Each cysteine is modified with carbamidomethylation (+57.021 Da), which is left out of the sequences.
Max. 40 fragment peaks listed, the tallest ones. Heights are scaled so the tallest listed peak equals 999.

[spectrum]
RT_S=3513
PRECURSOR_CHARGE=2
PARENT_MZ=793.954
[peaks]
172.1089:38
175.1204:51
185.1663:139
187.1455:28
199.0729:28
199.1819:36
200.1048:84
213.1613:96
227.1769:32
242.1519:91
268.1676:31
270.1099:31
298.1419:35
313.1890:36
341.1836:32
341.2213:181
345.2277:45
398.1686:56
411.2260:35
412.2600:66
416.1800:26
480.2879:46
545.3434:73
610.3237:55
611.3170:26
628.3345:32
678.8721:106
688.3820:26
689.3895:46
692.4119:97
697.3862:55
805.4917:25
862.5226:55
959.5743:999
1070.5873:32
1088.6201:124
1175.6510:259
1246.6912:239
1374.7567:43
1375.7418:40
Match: VLQASEPGLFSLGLR (prob. 99%)
Modifications: none
Matched intensity: 85%
Bond coverage: 11 of 14
Neutral mass: 1585.893 Da
Order not fixed by the main ion series: V1-L2, S11-L12, G13-L14
Interpreted peaks: 175.12 y1, 345.23 y3, 545.34 y5, 692.41 y6, 805.49 y7, 862.52 y8, 959.57 y9, 480.29 y9²⁺, 1088.62 y10, 1175.65 y11, 1246.69 y12, 1374.76 y13, 213.16 b2, 341.22 b3, 412.26 b4, 628.33 b6, 678.87 y13-H2O²⁺, 610.32 b6-H2O, 185.17 a2, 172.11 int. QA-CO, 200.10 int. QA, 242.15 int. LQ, 268.17 int. PGL, 313.19 int. LQA, 416.18 int. QASE

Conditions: The biological source of the sample is Homo sapiens. The technique used to fragment the peptides was HCD.